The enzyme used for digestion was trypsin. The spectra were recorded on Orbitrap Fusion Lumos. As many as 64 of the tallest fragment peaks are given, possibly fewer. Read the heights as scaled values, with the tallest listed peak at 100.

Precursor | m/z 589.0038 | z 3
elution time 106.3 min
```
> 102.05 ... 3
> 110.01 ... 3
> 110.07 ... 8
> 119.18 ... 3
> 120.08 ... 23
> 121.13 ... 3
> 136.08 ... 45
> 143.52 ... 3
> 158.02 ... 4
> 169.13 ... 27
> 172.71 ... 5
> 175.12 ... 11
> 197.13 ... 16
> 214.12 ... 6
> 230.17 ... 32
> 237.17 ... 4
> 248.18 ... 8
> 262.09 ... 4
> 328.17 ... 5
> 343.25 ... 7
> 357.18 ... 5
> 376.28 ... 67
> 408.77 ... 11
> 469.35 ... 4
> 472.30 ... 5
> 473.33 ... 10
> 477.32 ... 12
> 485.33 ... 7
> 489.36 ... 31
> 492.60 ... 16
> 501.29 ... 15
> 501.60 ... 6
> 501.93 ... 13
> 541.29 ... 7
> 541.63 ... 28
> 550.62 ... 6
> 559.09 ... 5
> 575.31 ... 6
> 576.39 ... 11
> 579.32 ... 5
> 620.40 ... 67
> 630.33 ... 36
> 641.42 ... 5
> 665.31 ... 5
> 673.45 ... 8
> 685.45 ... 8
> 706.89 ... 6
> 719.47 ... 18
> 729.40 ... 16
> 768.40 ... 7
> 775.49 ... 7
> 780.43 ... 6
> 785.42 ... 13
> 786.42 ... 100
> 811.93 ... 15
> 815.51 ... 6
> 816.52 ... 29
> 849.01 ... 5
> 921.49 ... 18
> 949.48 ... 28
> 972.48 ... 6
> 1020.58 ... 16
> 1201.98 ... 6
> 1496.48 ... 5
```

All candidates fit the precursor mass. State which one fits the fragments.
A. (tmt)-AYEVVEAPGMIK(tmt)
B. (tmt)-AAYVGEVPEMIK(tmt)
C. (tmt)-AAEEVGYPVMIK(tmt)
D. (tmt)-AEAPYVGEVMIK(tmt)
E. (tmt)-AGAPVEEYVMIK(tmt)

The answer is C.

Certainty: confident, 99%
Identified fragments:
| m/z | ion |
|---|---|
| 376.28 | y1 |
| 489.36 | y2 |
| 620.40 | y3 |
| 719.47 | y4 |
| 816.52 | y5 |
| 408.77 | y5 2+ |
| 501.29 | b3 |
| 630.33 | b4 |
| 729.40 | b5 |
| 786.42 | b6 |
| 949.48 | b7 |
| 768.40 | b6-H2O |
| 921.49 | a7 |
| 169.13 | int(PV-CO) |
| 197.13 | int(PV) |
| 328.17 | int(PVM) |
| 102.05 | Imm-E |
| 136.08 | Imm-Y |
| 230.17 | tag ion |